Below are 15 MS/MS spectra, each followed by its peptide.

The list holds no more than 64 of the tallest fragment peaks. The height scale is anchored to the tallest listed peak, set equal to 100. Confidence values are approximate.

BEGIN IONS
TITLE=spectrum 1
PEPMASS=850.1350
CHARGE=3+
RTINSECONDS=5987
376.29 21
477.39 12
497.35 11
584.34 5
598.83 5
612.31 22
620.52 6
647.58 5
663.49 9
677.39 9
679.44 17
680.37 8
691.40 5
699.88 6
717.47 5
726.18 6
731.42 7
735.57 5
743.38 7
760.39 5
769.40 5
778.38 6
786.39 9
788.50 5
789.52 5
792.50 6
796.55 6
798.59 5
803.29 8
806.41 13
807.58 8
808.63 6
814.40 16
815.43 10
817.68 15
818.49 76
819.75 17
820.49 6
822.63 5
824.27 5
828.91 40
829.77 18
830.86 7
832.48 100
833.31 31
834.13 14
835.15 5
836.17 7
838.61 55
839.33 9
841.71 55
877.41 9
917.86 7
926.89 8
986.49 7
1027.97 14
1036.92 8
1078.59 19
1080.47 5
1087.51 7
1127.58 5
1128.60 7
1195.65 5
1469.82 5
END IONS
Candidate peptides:
1. [TMT6plex]-APVSPSSPSGVSSVNTSVTTTK[TMT6plex] (probable, 90%)
Bond coverage: 8 of 21
Peak labels:
y_1+	376.29
y_2+	477.39
b_3+	497.35
b_4+	584.34
b_5-H2O+	663.49
y_11++	677.39
y_4+	679.44
y_4+ isotope	680.37
y_5+	778.38
y_15-H2O++	838.61
b_20++	1036.92
y_8+	1080.47
b_11+	1195.65

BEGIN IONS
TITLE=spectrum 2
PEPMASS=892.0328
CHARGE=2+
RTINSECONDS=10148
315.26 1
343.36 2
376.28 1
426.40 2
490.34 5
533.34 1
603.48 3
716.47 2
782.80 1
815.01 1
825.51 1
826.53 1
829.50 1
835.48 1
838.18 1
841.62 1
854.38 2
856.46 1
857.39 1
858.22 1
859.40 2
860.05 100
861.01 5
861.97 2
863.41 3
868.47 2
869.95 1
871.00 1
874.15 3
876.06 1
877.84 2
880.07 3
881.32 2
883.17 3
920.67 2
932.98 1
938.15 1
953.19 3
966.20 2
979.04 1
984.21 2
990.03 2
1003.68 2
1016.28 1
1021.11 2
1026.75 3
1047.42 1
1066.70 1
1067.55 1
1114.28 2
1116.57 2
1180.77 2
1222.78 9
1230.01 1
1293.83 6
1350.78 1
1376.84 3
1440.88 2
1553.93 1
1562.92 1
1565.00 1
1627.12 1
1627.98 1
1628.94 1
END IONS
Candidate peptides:
1. [TMT6plex]-IM[Oxidation]APVYFILGGK[TMT6plex] (confident, 99%)
Bond coverage: 3 of 11
Peak labels:
y_4+	603.48
parent-H2O++	883.17
y_7+	1026.75
b_8+	1180.77
y_9+	1222.78

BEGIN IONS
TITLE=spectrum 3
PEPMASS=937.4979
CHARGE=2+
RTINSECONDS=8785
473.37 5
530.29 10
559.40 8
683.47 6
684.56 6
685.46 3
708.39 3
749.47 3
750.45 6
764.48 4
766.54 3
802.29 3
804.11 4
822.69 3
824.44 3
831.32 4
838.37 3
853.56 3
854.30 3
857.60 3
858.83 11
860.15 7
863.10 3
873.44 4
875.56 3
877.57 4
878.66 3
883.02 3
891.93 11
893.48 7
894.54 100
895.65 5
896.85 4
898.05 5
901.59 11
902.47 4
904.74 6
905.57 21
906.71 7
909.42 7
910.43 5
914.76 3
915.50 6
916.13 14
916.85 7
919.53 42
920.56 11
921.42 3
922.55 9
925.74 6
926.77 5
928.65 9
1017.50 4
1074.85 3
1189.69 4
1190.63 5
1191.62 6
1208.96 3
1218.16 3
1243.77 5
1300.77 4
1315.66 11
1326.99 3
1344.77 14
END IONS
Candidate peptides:
1. [TMT6plex]-GQDTPEVLMDIGLTR (probable, 90%)
Bond coverage: 4 of 14
Peak labels:
b_3+	530.29
y_5+	559.40
b_6+	857.60
y_8-NH3+	901.59
y_8-NH3+ isotope	902.47
parent-H2O++	928.65
y_9+	1017.50
y_11+	1243.77
b_10+	1315.66
y_12+	1344.77

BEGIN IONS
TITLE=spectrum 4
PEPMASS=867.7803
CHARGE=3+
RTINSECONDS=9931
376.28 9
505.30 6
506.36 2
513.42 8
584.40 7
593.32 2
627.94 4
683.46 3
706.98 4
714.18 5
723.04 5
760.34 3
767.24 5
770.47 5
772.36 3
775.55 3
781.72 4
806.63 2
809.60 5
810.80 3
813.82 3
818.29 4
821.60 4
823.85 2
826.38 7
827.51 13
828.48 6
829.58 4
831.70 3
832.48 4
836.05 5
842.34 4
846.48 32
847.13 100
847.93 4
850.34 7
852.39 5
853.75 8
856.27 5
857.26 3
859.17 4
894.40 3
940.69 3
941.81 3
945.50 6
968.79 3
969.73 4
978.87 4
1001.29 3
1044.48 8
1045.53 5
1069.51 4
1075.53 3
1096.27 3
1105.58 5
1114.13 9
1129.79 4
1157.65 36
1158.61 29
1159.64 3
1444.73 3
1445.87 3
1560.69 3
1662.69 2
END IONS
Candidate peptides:
1. [TMT6plex]-YYNC[Carbamidomethyl]DVLPFMEIGSVAHK[TMT6plex] (confident, 99%)
Bond coverage: 10 of 17
Peak labels:
y_1+	376.28
y_2+	513.42
y_3+	584.40
y_4+	683.46
y_11++	723.04
y_5+	770.47
y_6-H2O+	809.60
y_6+	827.51
y_6+ isotope	828.48
y_7+	940.69
b_5+	945.50
b_6+	1044.48
b_6+ isotope	1045.53
b_7+	1157.65
b_7+ isotope	1158.61
y_11+	1444.73
y_11+ isotope	1445.87

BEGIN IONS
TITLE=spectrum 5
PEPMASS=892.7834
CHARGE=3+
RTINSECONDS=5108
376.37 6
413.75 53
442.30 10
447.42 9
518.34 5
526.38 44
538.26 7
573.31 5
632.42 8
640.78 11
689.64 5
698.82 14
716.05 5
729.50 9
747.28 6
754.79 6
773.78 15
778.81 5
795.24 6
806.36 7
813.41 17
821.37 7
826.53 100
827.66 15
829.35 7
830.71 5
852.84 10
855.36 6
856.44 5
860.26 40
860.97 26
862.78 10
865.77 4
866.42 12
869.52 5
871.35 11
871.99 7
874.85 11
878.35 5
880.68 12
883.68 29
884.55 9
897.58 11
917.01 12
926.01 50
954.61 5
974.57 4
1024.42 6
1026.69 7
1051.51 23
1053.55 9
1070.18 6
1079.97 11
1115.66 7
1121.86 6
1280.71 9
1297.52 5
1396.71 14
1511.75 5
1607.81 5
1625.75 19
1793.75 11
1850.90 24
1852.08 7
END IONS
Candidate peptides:
1. [Acetyl]-AM[Oxidation]NYSAK[TMT6plex]DEVDGGPAGPPGGAAK[TMT6plex] (confident, 99%)
Bond coverage: 18 of 22
Peak labels:
y_1+	376.37
y_7++	413.75
y_8++	442.30
y_2+	447.42
y_3+	518.34
y_10++	526.38
b_4+	538.26
y_5+	632.42
y_13++	640.78
b_10++	698.82
y_6+	729.50
b_11-H2O++	747.28
y_15++	754.79
y_21+++	806.36
b_13++	813.41
y_7+	826.53
y_7+ isotope	827.66
b_14-H2O++	852.84
y_22+++	855.36
y_8+	883.68
y_8+ isotope	884.55
b_15++	897.58
b_16-H2O++	917.01
b_16++	926.01
y_9+	954.61
b_17++	974.57
y_18++	1026.69
b_19++ or y_10+	1051.51
b_7+	1053.55
y_19++	1070.18
b_20++	1079.97
b_21++	1115.66
y_13+	1280.71
b_9+	1297.52
b_10+	1396.71
b_11+	1511.75
b_13-H2O+	1607.81
b_13+	1625.75
b_15+	1793.75
b_16+	1850.90
b_16+ isotope	1852.08

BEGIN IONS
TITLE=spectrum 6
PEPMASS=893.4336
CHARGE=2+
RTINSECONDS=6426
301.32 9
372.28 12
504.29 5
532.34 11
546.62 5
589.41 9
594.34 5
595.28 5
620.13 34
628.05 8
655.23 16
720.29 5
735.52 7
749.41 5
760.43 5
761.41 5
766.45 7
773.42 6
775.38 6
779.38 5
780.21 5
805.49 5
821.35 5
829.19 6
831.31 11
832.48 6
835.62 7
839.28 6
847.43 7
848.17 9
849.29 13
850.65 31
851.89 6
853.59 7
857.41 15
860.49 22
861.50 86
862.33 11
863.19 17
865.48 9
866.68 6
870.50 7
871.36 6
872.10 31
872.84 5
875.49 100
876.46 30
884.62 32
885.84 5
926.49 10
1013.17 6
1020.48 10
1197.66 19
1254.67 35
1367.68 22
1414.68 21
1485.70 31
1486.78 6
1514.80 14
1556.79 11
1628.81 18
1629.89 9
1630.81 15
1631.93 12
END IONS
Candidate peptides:
1. [TMT6plex]-AAC[Carbamidomethyl]GPSSC[Carbamidomethyl]YALFPR (confident, 99%)
Bond coverage: 9 of 13
Peak labels:
b_1+	301.32
b_2+	372.28
a_3+	504.29
b_3+ or y_4+	532.34
b_4+	589.41
y_11++	628.05
y_6-NH3+	749.41
y_6+	766.45
b_6+	773.42
b_7+	860.49
parent-H2O++	884.62
y_7+	926.49
b_8+	1020.48
y_10+	1197.66
y_11+	1254.67
b_11+	1367.68
y_12+	1414.68
y_13+	1485.70
b_12+	1514.80

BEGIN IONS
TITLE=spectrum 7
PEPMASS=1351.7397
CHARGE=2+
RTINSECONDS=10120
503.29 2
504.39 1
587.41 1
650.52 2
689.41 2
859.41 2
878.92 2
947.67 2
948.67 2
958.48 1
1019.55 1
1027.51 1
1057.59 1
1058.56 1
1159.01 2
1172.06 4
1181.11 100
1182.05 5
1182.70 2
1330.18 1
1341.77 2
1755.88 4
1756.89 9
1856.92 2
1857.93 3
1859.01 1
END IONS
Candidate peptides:
1. [TMT6plex]-LPPLPVTPGMEGAGVVVAVGEGVGDR (probable, 90%)
Bond coverage: 8 of 25
Peak labels:
y_5+	503.29
b_4+	650.52
y_7+	689.41
y_9+	859.41
b_7+	947.67
b_7+ isotope	948.67
y_10+	958.48
y_11+	1057.59
y_25++	1181.11
y_19+	1755.88

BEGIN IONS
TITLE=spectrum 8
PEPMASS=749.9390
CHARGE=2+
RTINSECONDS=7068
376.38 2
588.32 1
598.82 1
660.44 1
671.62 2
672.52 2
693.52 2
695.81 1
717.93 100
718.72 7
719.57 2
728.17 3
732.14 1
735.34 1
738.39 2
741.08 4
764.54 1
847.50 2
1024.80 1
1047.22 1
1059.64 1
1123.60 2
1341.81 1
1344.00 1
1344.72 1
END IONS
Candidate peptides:
1. [TMT6plex]-GSTLM[Oxidation]AGFLK[TMT6plex] (probable, 90%)
Bond coverage: 1 of 9
Peak labels:
y_4+	693.52
parent-H2O++	741.08

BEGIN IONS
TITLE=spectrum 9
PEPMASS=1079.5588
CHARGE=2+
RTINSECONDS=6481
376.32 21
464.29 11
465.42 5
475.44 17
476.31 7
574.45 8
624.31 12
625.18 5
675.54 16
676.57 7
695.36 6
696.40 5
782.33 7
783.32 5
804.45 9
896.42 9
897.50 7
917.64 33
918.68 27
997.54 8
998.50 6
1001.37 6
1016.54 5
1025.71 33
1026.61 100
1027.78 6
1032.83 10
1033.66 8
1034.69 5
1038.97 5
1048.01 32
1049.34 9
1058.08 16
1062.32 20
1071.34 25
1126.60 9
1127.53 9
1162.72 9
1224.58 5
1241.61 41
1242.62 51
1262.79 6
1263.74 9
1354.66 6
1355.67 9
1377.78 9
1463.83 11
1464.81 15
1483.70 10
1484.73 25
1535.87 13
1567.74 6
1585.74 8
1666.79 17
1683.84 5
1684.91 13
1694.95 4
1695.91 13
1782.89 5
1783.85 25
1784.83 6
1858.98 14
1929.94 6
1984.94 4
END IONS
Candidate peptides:
1. [TMT6plex]-AYC[Carbamidomethyl]ASNTEDLETVVK[TMT6plex] (confident, 99%)
Bond coverage: 13 of 14
Peak labels:
y_1+	376.32
b_2+	464.29
b_2+ isotope	465.42
y_2+	475.44
y_2+ isotope	476.31
y_3+	574.45
b_3+	624.31
b_3+ isotope	625.18
y_4+	675.54
y_4+ isotope	676.57
b_4+	695.36
b_5+	782.33
y_5+	804.45
b_6+	896.42
y_6+	917.64
b_7+	997.54
b_7+ isotope	998.50
y_7+	1032.83
b_8+	1126.60
b_9-NH3+	1224.58
b_9+	1241.61
y_9+	1262.79
b_10+	1354.66
y_11+	1463.83
b_11+	1483.70
b_12-NH3+	1567.74
b_13-NH3+	1666.79
b_13+	1683.84
y_13+	1694.95
b_14+	1782.89

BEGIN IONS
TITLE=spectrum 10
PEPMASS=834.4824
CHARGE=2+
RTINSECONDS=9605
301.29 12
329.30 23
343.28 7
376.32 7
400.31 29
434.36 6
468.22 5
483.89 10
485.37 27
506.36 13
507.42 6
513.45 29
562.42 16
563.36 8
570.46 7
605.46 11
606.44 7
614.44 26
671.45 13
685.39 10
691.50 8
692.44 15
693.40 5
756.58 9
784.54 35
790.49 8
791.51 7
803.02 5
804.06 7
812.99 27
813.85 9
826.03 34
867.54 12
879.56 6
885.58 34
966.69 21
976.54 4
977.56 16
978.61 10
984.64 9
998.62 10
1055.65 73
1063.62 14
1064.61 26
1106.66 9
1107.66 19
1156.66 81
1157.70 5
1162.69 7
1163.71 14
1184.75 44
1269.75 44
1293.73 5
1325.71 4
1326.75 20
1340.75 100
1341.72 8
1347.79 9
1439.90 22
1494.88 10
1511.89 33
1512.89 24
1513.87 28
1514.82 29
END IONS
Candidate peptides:
1. [TMT6plex]-LYVSWVEWK[TMT6plex] (probable, 90%)
Bond coverage: 8 of 8
Peak labels:
b_1+	343.28
y_1+	376.32
b_2+	506.36
b_2+ isotope	507.42
y_2+	562.42
y_2+ isotope	563.36
b_3+	605.46
y_3+	691.50
b_4+	692.44
b_4+ isotope	693.40
y_4+	790.49
y_5+	976.54
b_6+	977.56
b_6+ isotope	978.61
y_6+	1063.62
b_7+	1106.66
y_7+	1162.69
y_8+	1325.71

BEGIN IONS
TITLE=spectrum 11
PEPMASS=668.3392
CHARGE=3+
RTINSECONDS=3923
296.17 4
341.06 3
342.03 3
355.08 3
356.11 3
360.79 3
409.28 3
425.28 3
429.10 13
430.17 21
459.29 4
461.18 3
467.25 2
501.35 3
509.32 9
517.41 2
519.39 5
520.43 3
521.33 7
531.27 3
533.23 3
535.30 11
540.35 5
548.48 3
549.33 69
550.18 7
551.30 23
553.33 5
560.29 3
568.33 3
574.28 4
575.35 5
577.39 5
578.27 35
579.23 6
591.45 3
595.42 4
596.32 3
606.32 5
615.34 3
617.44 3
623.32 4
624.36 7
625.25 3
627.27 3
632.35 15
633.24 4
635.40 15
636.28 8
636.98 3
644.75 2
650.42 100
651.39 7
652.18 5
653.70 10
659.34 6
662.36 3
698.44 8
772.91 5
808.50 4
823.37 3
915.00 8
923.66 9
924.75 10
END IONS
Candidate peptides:
1. [TMT6plex]-QTPAAPETEEEPYRR (probable, 90%)
Bond coverage: 8 of 14
Peak labels:
b_2+	459.29
y_14+++	549.33
b_9++	578.27
y_4+	591.45
b_4+	627.27
y_10++	653.70
b_5+	698.44
b_14++	915.00
b_7+	924.75

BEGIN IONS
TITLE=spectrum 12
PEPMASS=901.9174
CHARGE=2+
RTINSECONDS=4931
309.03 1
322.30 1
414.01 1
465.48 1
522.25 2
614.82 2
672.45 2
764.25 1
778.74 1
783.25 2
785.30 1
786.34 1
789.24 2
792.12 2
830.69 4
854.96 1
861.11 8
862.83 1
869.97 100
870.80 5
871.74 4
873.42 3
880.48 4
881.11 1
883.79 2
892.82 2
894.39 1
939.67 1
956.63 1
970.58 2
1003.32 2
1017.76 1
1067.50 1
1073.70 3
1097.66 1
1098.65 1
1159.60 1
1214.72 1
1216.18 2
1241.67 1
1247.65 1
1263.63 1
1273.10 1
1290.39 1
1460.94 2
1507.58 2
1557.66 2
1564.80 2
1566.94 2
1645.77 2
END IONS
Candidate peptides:
1. [TMT6plex]-YTC[Carbamidomethyl]EM[Oxidation]SNPLGTER (probable, 90%)
Bond coverage: 1 of 12
Peak labels:
y_8+	873.42
parent-H2O++	892.82

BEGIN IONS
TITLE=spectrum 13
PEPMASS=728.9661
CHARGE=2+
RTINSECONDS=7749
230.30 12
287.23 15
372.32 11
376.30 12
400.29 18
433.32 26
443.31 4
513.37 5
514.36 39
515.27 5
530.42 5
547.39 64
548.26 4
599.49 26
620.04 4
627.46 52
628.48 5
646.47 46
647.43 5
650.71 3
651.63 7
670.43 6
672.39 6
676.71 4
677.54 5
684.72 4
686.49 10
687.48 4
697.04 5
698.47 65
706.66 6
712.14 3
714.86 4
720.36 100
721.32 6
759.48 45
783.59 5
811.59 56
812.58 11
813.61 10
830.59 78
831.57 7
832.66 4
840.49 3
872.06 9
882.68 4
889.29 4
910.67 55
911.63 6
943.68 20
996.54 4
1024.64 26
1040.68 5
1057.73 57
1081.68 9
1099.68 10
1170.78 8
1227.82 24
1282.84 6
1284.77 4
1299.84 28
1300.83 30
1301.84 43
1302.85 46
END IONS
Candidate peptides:
1. [TMT6plex]-GINIALVNGK[TMT6plex] (confident, 99%)
Bond coverage: 9 of 9
Peak labels:
b_1+	287.23
a_2+	372.32
y_1+	376.30
b_2+	400.29
y_2+	433.32
b_3+	514.36
b_3+ isotope	515.27
y_3-NH3+	530.42
y_3+	547.39
y_3+ isotope	548.26
a_4+	599.49
b_4+	627.46
y_4+	646.47
y_4+ isotope	647.43
a_5+	670.43
b_5+	698.47
parent-H2O++	720.36
y_5+	759.48
a_6+	783.59
b_6+	811.59
b_6+ isotope	812.58
y_6+	830.59
y_6+ isotope	831.57
a_7+	882.68
b_7+	910.67
b_7+ isotope	911.63
y_7+	943.68
b_8+	1024.64
y_8-NH3+	1040.68
y_8+	1057.73
b_9+	1081.68
y_9+	1170.78

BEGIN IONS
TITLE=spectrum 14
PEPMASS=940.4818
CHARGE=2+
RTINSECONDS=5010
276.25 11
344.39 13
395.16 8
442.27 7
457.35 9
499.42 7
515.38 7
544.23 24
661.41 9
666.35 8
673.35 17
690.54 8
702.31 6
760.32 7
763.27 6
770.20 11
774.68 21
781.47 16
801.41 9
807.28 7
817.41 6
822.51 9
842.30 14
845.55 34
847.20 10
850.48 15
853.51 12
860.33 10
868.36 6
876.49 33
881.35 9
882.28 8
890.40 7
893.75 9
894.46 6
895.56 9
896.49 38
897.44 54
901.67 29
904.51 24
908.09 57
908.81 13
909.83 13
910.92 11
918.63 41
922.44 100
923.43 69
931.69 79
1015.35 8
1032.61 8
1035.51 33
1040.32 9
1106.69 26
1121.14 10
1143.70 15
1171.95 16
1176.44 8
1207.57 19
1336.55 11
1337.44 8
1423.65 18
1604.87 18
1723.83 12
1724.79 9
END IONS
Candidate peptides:
1. [TMT6plex]-NLSETAGLQASSSETR (confident, 98%)
Bond coverage: 9 of 15
Peak labels:
y_2+	276.25
b_1+	344.39
b_2+	457.35
b_3+	544.23
y_6+	666.35
b_4+	673.35
b_5+	774.68
a_6+	817.41
b_6+	845.55
parent-H2O++	931.69
y_10+	1035.51
y_11+	1106.69
b_9+	1143.70
y_12+	1207.57
y_13+	1336.55
y_13+ isotope	1337.44
y_14+	1423.65
b_14+	1604.87

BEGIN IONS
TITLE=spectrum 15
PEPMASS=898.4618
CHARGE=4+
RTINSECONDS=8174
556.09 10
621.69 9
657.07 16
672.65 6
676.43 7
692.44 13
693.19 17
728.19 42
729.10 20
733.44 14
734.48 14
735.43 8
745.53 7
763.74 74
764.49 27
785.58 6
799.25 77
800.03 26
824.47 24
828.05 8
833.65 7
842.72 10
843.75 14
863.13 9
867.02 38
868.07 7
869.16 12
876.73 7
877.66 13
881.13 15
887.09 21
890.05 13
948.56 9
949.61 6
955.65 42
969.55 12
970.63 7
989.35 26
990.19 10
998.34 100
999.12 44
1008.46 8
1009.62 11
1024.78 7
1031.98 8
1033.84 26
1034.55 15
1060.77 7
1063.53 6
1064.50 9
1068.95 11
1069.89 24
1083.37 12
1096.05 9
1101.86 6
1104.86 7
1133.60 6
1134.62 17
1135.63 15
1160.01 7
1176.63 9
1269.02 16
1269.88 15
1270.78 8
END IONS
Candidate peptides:
1. [Acetyl]-AASK[TMT6plex]PIEAAMAAAAAPGSGNGVGGGGGTAGPGSGAGTLPR (probable, 90%)
Bond coverage: 8 of 39
Peak labels:
b_9++	556.09
b_10++	621.69
b_11++ or y_16++	657.07
b_12++	692.44
b_13++	728.19
b_14++ or y_19++	763.74
b_15++	799.25
y_22++	877.66
y_11+	969.55
y_11+ isotope	970.63
y_25++	998.34
y_26++ or b_21++	1033.84
y_27++	1068.95
b_22++	1083.37
y_28++	1104.86

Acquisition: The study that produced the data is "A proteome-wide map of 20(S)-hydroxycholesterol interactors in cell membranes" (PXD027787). This one is from Mus musculus. A biotinylated, photoreactive chemoproteomics probe mimicking the osteogenic oxysterol 20(S)-hydroxycholesterol was used to map its protein interactors in membranes of living mouse fibroblasts. Probe pulldowns with competition by 20(S)-hydroxycholesterol and related sterols were quantified by TMT multiplexing or label-free analysis. Biotinylated probe pulldowns from NIH3T3 cell lysates; on-bead reduction, alkylation and trypsin digestion; C18 stage-tip desalting; TMT6/TMT10 labelling or label-free; Orbitrap Eclipse with real-time search and Q Exactive HF. Peptides were produced with trypsin as the protease. Ion dissociation was performed by CID. Low-resolution MS/MS; allow 0.5 m/z on fragment masses.